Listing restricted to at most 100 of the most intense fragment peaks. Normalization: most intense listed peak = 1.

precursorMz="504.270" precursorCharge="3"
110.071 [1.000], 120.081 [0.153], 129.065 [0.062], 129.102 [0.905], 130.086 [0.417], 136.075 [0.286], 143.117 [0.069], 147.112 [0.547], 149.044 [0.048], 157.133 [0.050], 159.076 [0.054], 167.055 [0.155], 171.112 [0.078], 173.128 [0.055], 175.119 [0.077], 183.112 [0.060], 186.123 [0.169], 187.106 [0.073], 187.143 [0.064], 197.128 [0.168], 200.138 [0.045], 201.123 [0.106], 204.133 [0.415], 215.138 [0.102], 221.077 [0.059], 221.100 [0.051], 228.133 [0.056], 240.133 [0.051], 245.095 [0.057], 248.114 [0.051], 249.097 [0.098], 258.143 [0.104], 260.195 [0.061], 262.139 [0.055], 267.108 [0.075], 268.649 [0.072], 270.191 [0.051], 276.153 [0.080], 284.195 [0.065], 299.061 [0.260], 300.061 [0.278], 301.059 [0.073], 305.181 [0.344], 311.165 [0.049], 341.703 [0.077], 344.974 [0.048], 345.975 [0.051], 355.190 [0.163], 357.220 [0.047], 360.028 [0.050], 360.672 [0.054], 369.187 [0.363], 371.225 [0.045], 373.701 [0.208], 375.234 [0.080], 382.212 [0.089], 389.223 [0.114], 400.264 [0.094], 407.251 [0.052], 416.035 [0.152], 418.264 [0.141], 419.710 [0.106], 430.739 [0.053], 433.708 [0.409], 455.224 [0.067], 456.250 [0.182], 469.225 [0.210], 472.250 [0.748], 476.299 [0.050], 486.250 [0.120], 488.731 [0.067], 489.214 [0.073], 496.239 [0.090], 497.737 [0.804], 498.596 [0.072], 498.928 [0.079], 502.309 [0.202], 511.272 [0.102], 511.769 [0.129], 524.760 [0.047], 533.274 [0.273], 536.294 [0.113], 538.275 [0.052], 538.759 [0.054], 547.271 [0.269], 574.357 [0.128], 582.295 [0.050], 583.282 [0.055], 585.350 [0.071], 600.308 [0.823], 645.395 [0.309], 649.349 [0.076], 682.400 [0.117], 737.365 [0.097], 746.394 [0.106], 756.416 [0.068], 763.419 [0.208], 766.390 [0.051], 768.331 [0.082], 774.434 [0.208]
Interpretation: RLSN(+0.98)QHEAGVLTGK
Estimated confidence: very likely, 95%
Bond coverage: 12 of 13
Precursor neutral mass: 1509.788 Da
Residues whose order the peaks leave open: R1-L2
Fragment assignments:
110.071  imm(H)
129.065  int. AG
129.102  y1-H2O
130.086  y1-NH3
147.112  y1
159.076  int. TG
186.123  y2-H2O
187.106  y2-NH3
187.143  int. LT-CO
197.128  int. LT-H2O
201.123  y4-NH3(2+)
204.133  y2
215.138  int. LT
228.133  int. AGV
249.097  int. HE-H2O
267.108  int. HE
270.191  b2
305.181  y3
357.220  b3
360.672  b6-NH3(2+)
369.187  b6(2+)
371.225  int. GVLT
418.264  y4
433.708  b7(2+)
455.224  b4-NH3
456.250  y9(2+)
469.225  b8(2+)
472.250  b4
488.731  b9-H2O(2+)
497.737  b9(2+)
498.596  precursor-NH3(3+)
498.928  precursor-NH3(3+) M+1
511.272  y10-H2O(2+)
511.769  y10-NH3(2+)
538.759  b10-NH3(2+)
547.271  b10(2+)
574.357  y6
582.295  b5-H2O
583.282  b5-NH3
600.308  b5
645.395  y7
737.365  b6
756.416  y8-H2O
774.434  y8

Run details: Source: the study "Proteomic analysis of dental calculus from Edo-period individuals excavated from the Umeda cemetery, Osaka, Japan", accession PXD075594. Calculus (<10 mg) decalcified with EDTA (Tryps-IN protocol); EDTA supernatant and washed pellet fractions digested with trypsin and Lys-C, C18 StageTip cleanup; LC-MS/MS on Orbitrap Q Exactive Plus. Sample conditions: organism: Homo sapiens; material: dental calculus (archaeological). The proteins underwent trypsin digestion. MS2 spectra: HCD, acquired on Q Exactive Plus.